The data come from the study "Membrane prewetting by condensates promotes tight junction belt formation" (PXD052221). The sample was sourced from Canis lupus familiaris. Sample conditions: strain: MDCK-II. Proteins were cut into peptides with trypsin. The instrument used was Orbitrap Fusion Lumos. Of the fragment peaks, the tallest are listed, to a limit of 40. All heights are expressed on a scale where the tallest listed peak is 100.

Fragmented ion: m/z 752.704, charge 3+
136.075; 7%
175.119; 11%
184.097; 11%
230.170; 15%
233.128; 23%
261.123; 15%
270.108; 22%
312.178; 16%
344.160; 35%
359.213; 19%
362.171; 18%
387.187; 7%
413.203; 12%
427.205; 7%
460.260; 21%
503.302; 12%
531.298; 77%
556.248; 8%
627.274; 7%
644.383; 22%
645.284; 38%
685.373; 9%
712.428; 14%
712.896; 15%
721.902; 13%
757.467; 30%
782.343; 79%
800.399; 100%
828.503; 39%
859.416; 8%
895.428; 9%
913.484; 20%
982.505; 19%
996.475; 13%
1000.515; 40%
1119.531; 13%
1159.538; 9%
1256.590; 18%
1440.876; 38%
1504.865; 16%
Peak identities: 312.18 (y2 +RH) | 427.21 (y3 +D) | 556.25 (y4 +E) | 782.34 (y6 +PE) | 895.43 (y7 +I) | 996.48 (y8 +T) | 1159.54 (y9 +Y) | 1256.59 (y10 +P) | 359.21 (b1 +[TMT6plex]-E) | 460.26 (b2 +T) | 531.30 (b3 +A) | 685.37 (b5 +PG) | 800.40 (b6 +D) | 913.48 (b7 +I) | 1000.52 (b8 +S) | 982.51 (b8-18) | 503.30 (a3) | 233.13 (PY-28 internal) | 261.12 (PY internal) | 270.11 (PGD internal) | 344.16 (PYT-18 internal) | 362.17 (PYT internal) | 413.20 (DISP internal) | 627.27 (PEEDR internal) | 136.08 (Y immonium) | 230.17 (tag ion)
Sequence: [TMT6plex]-ETAPGDISPYTIPEEDRH (99%)
Modified residues: a TMT 6/10/11-plex tag on the N-terminus
Chemical formula: C95[13C]4H151N24[15N]O35
Bond coverage: 14 of 17
Protein's organism: Canis lupus
Order not fixed by the main ion series: P4-G5, P13-E14, R17-H18